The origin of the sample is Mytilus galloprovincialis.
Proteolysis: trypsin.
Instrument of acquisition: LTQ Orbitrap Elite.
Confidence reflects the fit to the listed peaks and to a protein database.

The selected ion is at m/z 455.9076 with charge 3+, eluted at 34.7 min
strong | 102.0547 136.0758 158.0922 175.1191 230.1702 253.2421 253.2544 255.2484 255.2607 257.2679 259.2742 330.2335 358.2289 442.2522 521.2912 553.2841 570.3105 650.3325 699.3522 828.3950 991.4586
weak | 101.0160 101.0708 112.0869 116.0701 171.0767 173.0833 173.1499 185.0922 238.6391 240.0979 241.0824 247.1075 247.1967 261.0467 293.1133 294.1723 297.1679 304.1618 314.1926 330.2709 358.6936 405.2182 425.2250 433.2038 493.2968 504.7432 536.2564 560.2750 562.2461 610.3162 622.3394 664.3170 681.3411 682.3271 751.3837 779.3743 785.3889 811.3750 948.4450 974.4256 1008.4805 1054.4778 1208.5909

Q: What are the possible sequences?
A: (tmt)-QYEEQQRR (99%)

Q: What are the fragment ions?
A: 101.0708 Q immonium, 102.0547 E immonium, 112.0869 R-NH3 immonium, 136.0758 Y immonium, 158.0922 y1-NH3, 175.1191 y1, 230.1702 cleaved tag, 293.1133 int YE, 294.1723 y4++, 314.1926 y2-NH3, 330.2335 a1, 358.2289 b1, 358.6936 y5++, 442.2522 y3-NH3, 493.2968 a2, 504.7432 y7++, 521.2912 b2, 570.3105 y4-NH3, 622.3394 a3, 650.3325 b3, 699.3522 y5-NH3, 751.3837 a4, 779.3743 b4, 828.3950 y6-NH3, 991.4586 y7-NH3, 1008.4805 y7

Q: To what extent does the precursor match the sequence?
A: The m/z calculates to 455.9073, so the error is +0.7 ppm.